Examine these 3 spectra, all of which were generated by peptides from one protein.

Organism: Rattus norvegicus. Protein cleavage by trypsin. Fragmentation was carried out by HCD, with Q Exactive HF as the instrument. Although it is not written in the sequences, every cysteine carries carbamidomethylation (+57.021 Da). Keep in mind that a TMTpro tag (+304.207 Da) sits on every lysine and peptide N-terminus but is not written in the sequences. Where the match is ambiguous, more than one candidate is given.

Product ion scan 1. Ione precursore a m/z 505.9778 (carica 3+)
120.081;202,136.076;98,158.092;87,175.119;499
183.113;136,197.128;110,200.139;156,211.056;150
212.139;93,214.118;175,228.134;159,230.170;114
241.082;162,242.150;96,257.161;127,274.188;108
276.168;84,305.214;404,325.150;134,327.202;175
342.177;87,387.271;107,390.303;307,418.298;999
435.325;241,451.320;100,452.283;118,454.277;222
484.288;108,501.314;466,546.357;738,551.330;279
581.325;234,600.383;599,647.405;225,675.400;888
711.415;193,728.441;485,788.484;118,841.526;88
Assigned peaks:
175.119  y1 +R
274.188  y2 +V
387.271  y3 +L
501.314  y4 +N
600.383  y5 +V
728.441  y6 +Q
841.526  y7 +L
418.298  b1 +L
546.357  b2 +Q
675.400  b3 +E
788.484  b4 +L
158.092  y1-17
257.161  y2-17
484.288  y4-17
711.415  y6-17
390.303  a1
647.405  a3
200.139  internal QV-28
214.118  internal VN
228.134  internal QV
242.150  internal LQ
327.202  internal VNL
342.177  internal QVN
305.214  tag ion
Ranked matches:
* LQELQVNLVR, probability 0.99

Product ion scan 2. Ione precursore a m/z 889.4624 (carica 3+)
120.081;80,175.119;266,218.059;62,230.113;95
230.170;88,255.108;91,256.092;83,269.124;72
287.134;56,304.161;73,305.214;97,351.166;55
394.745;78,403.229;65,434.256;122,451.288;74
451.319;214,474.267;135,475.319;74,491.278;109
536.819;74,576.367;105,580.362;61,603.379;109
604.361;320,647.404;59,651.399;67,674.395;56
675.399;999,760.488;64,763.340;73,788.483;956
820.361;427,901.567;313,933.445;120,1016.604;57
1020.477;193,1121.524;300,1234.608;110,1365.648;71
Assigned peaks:
175.119  y1 +R
304.161  y2 +E
403.229  y3 +V
474.267  y4 +A
763.340  y6 +CE
820.361  y7 +G
933.445  y8 +L
1020.477  y9 +S
1121.524  y10 +T
1234.608  y11 +I
1365.648  y12 +M
434.256  b1 +E
491.278  b2 +G
604.361  b3 +L
675.399  b4 +A
788.483  b5 +L
901.567  b6 +I
287.134  y2-17
576.367  a3
647.404  a4
760.488  a5
218.059  internal GC
230.113  internal TQ
305.214  tag ion
Ranked matches:
* EGLALINGTQMITSLGCEAVER, probability 0.99

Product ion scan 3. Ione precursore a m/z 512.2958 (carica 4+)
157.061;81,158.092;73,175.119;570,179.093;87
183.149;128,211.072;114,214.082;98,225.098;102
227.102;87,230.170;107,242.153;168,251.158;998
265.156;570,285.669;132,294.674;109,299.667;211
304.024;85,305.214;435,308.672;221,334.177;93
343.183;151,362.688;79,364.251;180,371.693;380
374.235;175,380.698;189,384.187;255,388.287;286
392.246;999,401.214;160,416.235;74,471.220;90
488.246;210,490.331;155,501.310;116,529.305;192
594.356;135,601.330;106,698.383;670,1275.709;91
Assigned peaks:
175.119  y1 +R
401.214  y3 +PE
488.246  y4 +S
601.330  y5 +L
698.383  y6 +P
594.356  y8(2+) +GK
392.246  b1 +S
529.305  b2 +H
265.156  b2(2+)
308.672  b3(2+) +S
380.698  b5(2+) +SG
158.092  y1-17
384.187  y3-17
471.220  y4-17
299.667  b3-18(2+)
343.183  b4-18(2+)
371.693  b5-18(2+)
364.251  a1
501.310  a2
225.098  internal HS
227.102  internal PE
490.331  internal GK
305.214  tag ion
Ranked matches:
* SHSSGVGKPLSPER, probability 0.99

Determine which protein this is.
Histidine ammonia-lyase (Hal, P21213).

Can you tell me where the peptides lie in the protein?
LQELQVNLVR (183-192), SHSSGVGKPLSPER (193-206), EGLALINGTQMITSLGCEAVER (301-322).

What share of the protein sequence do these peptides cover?
Coverage = 46/657 residues = 7%.